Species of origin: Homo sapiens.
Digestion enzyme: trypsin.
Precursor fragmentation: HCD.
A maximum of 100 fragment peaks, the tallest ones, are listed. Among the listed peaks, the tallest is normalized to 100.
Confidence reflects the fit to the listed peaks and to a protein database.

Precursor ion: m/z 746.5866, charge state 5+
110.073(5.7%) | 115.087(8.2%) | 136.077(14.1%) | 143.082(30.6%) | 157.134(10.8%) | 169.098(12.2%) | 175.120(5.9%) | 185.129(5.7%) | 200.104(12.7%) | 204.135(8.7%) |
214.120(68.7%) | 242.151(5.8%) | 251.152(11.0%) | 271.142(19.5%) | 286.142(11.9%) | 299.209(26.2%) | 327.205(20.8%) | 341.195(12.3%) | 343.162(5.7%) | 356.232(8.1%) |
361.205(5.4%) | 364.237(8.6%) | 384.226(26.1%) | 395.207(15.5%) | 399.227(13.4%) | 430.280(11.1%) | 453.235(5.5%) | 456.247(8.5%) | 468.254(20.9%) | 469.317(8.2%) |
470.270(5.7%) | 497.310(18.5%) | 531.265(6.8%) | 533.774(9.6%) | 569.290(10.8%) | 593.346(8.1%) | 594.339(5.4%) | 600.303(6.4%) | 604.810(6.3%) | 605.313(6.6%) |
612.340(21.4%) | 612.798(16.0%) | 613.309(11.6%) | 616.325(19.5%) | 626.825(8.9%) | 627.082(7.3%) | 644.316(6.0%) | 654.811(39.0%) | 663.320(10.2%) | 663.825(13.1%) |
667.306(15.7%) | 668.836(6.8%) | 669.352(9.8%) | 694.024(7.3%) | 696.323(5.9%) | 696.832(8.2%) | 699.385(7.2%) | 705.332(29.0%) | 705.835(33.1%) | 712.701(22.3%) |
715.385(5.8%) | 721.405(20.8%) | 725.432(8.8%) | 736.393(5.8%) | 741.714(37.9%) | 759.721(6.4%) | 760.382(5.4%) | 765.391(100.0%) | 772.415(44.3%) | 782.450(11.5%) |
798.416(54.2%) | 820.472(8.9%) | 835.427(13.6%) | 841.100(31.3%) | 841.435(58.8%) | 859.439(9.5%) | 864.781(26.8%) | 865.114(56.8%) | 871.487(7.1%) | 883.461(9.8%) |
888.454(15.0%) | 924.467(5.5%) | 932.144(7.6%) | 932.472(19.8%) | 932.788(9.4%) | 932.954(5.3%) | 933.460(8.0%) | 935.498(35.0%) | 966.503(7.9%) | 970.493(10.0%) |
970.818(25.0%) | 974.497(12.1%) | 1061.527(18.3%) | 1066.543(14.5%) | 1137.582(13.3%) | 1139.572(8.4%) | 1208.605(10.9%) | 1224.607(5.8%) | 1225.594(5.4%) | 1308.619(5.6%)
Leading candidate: IHLTQQVDMAAQVASGMAYLESRNYIHRDLAAR (prob. 0.99)
PTMs: none | Formula: C160H258N50O49S2 | Precursor mass error: +7.8 ppm | Matched intensity: 45% | Cleavages seen: 16 of 32 | Protein match: Tyrosine-protein kinase FRK (FRK, P42685) | Species: Homo sapiens
Peaks accounted for: 110.073 = H immonium, 136.077 = Y immonium, 175.120 = y1+, 251.152 = b2+, 271.142 = int(AAQ), 343.162 = int(QVD), 361.205 = b6++, 364.237 = b3+, 430.280 = y4+, 468.254 = b8++, 533.774 = b9++, 569.290 = b10++, 593.346 = b5+, 604.810 = b11++, 605.313 = b11++ isotope, 668.836 = b12++, 712.701 = y18+++, 721.405 = b6+, 736.393 = y12++, 741.714 = y19+++, 765.391 = y20+++, 798.416 = y21+++, 820.472 = b7+, 841.100 = y22+++, 841.435 = y22+++ isotope, 864.781 = y23+++, 865.114 = y23+++ isotope, 888.454 = y24+++, 932.144 = y25+++, 932.472 = y25+++ isotope, 935.498 = b8+, 970.493 = y26+++, 1066.543 = b9+, 1137.582 = b10+, 1208.605 = b11+